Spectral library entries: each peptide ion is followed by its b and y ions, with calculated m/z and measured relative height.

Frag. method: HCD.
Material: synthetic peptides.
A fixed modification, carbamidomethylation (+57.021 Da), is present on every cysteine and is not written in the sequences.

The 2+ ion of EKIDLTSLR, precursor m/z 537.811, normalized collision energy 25
-----
175.119 = 49 y1
258.145 = 111 b2
288.203 = 25 y2
371.229 = 259 b3
375.235 = 111 y3
473.290 = 259 y8(2+)
476.283 = 308 y4
486.256 = 74 b4
589.367 = 259 y5
599.340 = 37 b5
704.394 = 715 y6
817.478 = 999 y7
-----

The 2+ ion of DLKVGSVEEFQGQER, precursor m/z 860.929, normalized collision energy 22
-----
175.119 = 30 y1
357.213 = 90 b3
456.282 = 310 b4
489.242 = 90 y4
513.303 = 90 b5
600.335 = 50 b6
617.300 = 40 y5
699.404 = 110 b7
746.873 = 310 y13(2+)
764.369 = 110 y6
803.415 = 999 y14(2+)
828.446 = 50 b8
893.411 = 110 y7
957.489 = 50 b9
1022.454 = 230 y8
1104.557 = 90 b10
1121.522 = 90 y9
1208.554 = 50 y10
1232.616 = 40 b11
1265.576 = 470 y11
1364.644 = 180 y12
-----

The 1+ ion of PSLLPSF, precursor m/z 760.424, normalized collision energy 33
-----
166.086 = 10 y1
185.092 = 320 b2
253.118 = 80 y2
298.176 = 999 b3
350.171 = 599 y3
411.260 = 240 b4
463.255 = 80 y4
508.313 = 30 b5
-----

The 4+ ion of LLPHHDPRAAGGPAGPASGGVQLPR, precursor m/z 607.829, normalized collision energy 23
-----
272.172 = 94 y2
385.256 = 94 y3
407.233 = 62 y8(2+)
464.249 = 31 b14(3+)
483.257 = 94 b15(3+)
491.277 = 219 y10(2+)
513.314 = 219 y4
515.608 = 62 b16(3+)
519.788 = 62 y11(2+)
539.287 = 94 b17(3+)
568.297 = 94 b18(3+)
572.648 = 62 y19(3+)
603.833 = 187 y13(2+)
606.312 = 62 b20(3+)
611.826 = 94 b12(2+)
612.383 = 31 y5
669.404 = 125 y6
695.871 = 187 b14(2+)
696.373 = 156 y16(2+)
713.373 = 250 b6
724.381 = 999 b15(2+)
726.426 = 312 y7
808.426 = 156 b17(2+)
813.458 = 250 y8
884.495 = 31 y9
908.964 = 156 b20(2+)
-----

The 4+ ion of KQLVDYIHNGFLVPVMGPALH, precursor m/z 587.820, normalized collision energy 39
-----
156.077 = 999 y1
219.129 = 60 y4(2+)
247.640 = 30 y5(2+)
257.161 = 70 b2
269.161 = 270 y2
340.198 = 60 y3
370.245 = 80 b3
411.221 = 180 y8(2+)
437.251 = 270 y4
469.313 = 70 b4
494.272 = 440 y5
499.277 = 100 b8(2+)
542.300 = 10 b14(3+)
556.298 = 190 b9(2+)
584.340 = 70 b5
584.809 = 559 b10(2+)
625.313 = 559 y6
627.322 = 60 y17(3+)
658.343 = 599 b11(2+)
714.885 = 290 b12(2+)
724.381 = 130 y7
747.404 = 50 b6
764.420 = 90 b13(2+)
821.434 = 190 y8
860.488 = 110 b7
997.547 = 60 b8
1168.611 = 20 b10
1315.679 = 20 b11
-----

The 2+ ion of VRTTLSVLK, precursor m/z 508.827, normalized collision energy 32
-----
147.113 = 707 y1
256.177 = 31 b2
260.197 = 446 y2
329.698 = 61 b6(2+)
359.265 = 46 y3
379.232 = 15 b7(2+)
446.297 = 31 y4
458.272 = 15 b4
571.356 = 77 b5
658.388 = 446 b6
757.457 = 999 b7
761.477 = 61 y7
870.541 = 461 b8
-----